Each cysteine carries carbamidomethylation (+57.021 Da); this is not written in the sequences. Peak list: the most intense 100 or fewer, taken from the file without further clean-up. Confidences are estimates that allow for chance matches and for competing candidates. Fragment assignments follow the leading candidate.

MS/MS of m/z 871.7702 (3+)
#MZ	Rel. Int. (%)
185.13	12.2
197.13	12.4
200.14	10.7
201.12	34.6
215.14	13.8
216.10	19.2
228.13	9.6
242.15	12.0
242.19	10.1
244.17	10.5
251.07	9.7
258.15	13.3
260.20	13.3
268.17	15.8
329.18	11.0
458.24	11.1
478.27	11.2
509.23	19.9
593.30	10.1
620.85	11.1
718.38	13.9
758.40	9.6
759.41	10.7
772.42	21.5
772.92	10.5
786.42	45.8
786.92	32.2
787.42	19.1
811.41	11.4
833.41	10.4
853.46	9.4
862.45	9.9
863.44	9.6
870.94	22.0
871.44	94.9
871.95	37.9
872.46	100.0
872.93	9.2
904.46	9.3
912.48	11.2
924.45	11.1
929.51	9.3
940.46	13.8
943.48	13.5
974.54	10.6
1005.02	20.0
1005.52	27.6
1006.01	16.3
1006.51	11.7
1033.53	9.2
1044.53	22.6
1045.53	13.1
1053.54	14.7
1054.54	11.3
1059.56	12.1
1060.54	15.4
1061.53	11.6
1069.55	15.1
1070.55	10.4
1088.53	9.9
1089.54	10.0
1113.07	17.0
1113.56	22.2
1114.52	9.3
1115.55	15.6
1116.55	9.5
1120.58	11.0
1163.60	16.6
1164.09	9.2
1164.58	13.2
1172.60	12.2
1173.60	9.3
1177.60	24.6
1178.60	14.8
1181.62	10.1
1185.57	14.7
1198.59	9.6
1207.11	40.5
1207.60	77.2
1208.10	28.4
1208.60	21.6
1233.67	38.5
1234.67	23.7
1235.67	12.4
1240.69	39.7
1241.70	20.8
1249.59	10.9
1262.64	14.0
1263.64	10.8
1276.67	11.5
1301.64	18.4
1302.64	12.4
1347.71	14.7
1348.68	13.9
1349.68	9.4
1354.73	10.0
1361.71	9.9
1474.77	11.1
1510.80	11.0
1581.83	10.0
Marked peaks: 811.41 -> y7 | 940.46 -> y8 | 1053.54 -> y9 | 1181.62 -> y10 | 1510.80 -> y13 | 1581.83 -> y14 | 912.48 -> y16(2+) | 1005.02 -> y18(2+) | 1069.55 -> y19(2+) | 1113.07 -> y20(2+) | 1163.60 -> y21(2+) | 1207.11 -> y22(2+) | 201.12 -> b2 | 1198.59 -> b22(2+) | 200.14 -> y2-H2O | 1060.54 -> y19-H2O(2+) | 1005.52 -> y18(2+) iso1 | 1006.01 -> y18(2+) iso2 | 1054.54 -> y9 iso1 | 1113.56 -> y20(2+) iso1 | 1207.60 -> y22(2+) iso1 | 1208.10 -> y22(2+) iso2 | 1208.60 -> y22(2+) iso3
Candidates:
1. TVSTSEGQELASELKIEYIETSAK (fairly high, 90%)
Elemental formula: C112H185N27O44
Precursor error: -6.9 ppm
Cleavages seen: 13 of 23
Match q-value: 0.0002
Stretches of unproven order: T1-V2, G7-Q8, E9-L10, S12-L14, Y18-S22, A23-K24

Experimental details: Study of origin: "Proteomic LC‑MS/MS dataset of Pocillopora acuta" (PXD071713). Material from Pocillopora acuta was analysed. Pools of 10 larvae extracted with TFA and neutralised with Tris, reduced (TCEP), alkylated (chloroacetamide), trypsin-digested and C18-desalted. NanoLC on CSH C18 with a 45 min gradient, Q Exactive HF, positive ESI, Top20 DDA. The protease used was trypsin. Measured on Q Exactive HF (HCD).